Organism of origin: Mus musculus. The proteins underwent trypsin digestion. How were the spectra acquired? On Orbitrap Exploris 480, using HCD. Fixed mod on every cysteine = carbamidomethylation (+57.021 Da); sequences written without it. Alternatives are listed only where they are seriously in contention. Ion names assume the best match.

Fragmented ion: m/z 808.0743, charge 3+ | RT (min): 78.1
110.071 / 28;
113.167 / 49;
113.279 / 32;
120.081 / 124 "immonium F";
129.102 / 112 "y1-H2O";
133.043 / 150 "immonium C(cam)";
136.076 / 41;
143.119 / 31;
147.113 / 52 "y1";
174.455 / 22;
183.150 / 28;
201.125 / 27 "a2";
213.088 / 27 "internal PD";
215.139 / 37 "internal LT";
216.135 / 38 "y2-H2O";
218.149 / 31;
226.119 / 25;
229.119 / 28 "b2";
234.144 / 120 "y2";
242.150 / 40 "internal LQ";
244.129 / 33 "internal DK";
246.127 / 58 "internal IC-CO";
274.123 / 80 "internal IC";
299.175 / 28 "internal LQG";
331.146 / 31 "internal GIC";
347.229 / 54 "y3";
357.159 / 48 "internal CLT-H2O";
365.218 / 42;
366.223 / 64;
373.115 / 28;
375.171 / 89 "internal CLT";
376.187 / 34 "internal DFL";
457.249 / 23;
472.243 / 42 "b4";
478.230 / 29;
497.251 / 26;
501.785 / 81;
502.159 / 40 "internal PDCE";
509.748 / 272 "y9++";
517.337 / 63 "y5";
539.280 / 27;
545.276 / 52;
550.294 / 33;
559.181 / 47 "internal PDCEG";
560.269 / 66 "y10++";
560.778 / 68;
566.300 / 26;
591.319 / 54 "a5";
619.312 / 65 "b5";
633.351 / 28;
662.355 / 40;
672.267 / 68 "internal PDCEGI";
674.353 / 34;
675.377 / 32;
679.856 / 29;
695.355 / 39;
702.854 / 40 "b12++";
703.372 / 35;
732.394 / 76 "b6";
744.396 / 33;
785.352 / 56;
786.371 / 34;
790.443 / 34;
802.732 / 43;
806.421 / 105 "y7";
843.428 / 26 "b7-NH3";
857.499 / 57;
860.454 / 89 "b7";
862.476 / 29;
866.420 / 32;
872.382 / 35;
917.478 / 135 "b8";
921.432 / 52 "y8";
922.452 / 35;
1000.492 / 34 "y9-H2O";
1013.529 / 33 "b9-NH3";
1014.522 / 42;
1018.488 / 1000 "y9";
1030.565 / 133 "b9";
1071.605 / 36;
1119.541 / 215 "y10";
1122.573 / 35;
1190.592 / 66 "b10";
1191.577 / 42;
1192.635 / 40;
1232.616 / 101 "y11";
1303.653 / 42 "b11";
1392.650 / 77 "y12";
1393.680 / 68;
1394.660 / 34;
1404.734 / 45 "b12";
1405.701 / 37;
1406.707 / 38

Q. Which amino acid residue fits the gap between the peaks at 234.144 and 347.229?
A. That is a gap of 113.085, so it matches leucine or isoleucine (L/I) (residue mass 113.084).

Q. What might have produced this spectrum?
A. {"IDKDFLQGICLTPDCEGIISK": "confident, 99%"}

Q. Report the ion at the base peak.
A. Ion: y9. m/z: 1018.488. Corresponds to the last 9 residues (PDCEGIISK), charge 1+.

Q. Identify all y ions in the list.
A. y1, y2, y3, y5, y7, y8, y9, y10, y11 and y12.

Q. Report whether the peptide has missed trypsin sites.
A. Missed sites: 1, after K3.